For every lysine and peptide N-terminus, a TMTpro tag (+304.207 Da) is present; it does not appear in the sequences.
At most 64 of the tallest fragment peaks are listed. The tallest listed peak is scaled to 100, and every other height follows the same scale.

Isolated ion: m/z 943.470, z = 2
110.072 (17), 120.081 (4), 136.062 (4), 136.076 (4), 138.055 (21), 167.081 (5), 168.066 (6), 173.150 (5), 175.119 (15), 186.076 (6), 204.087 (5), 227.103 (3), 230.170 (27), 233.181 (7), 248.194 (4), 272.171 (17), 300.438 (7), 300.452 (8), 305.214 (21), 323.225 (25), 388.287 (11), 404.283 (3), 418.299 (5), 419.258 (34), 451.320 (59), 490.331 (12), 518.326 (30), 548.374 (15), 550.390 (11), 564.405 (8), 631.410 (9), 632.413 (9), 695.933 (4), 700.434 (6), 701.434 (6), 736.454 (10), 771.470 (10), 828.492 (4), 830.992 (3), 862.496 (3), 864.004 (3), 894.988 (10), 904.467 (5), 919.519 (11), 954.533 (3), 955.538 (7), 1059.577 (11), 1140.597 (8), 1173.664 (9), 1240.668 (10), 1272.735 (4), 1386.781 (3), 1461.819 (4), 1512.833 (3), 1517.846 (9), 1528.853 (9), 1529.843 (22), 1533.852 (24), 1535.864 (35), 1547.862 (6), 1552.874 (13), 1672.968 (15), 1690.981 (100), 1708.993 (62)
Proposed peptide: NVLS[Phospho]AGGS[Phospho]GEVK
Est. probability: 99%
PTMs: phosphorylation on S4 and phosphorylation on S8
Elemental formula: C62[13C]14H132N16[15N]4O30P2
Matched intensity: 26%
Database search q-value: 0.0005
Protein match: Serine/threonine-protein kinase Nek1 (NEK1, Q96PY6)
Residues: 411-422
Organism: Homo sapiens
Precursor neutral mass: 1884.925 Da
Fragment ions: 305.214 intact tag, 419.258 b1, 451.320 y1, 490.331 a2, 518.326 b2, 550.390 y2, 631.410 b3, 700.434 b4-H3PO4, 736.454 y4, 771.470 b5-H3PO4, 828.492 b6-H3PO4, 862.496 y6-H3PO4, 919.519 y7-H3PO4

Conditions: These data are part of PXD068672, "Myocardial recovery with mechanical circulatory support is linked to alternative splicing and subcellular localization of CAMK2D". Sample organism: Homo sapiens. SP3 digestion with Lys-C/trypsin, serial TiO2 then Fe-NTA phosphopeptide enrichment, TMTpro labelling, high-pH reversed-phase fractionation into 12 fractions, nanoLC C18 on Q Exactive HF-X, MS2 by HCD. Experimental condition: material: left ventricular myocardium. The peptides come from proteins digested with trypsin. The instrument was Q Exactive HF-X. Fragments with a clear isotope pattern were recalculated as singly charged ions.